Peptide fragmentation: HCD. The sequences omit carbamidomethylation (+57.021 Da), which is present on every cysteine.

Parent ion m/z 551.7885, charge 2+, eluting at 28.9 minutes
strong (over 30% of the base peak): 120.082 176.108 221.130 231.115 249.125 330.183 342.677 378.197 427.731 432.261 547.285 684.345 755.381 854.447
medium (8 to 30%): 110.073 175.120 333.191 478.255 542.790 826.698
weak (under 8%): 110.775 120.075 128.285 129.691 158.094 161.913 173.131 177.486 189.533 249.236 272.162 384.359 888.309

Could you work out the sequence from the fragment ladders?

The precursor's neutral mass is 1101.562 Da, given m/z 551.7885 and charge 2+.

y series, read from the C-terminus, starting from water plus a proton (19.018):
y1 175.120: +156.102 = R
y3 333.191: +158.071 = tentatively A + S, or G + T, order unknown
y4 432.261: +99.070 = V
y5 547.285: +115.024 = D
y6 684.345: +137.060 = H
y7 755.381: +71.036 = A
y8 854.447: +99.066 = V
From the last y ion to the intact peptide (MH+): 248.12 = tentatively F + T, order unknown

These steps get as far as [248.12 Da]VAHDV[158.071 Da]R, leaving the gaps open.

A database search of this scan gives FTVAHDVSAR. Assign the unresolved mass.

The gap of 248.12 is FT, calculated 248.116.
The gap of 158.071 is SA, calculated 158.069.
The peptide's calculated mass is 1101.557 Da.

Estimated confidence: 99%
Labelled peaks: 684.345: y6, 755.381: y7, 854.447: y8, 342.677: y6^2, 547.285: y5, 432.261: y4, 249.125: b2, 330.183: b3-H2O, 231.115: b2-H2O, 120.082: Imm-F, 427.731: y8^2, 221.130: a2, 378.197: y7^2, 478.255: y9^2, 175.120: y1, 110.073: Imm-H, 542.790: parent-H2O^2, 333.191: y3, 272.162: internal TVA, 158.094: y1-NH3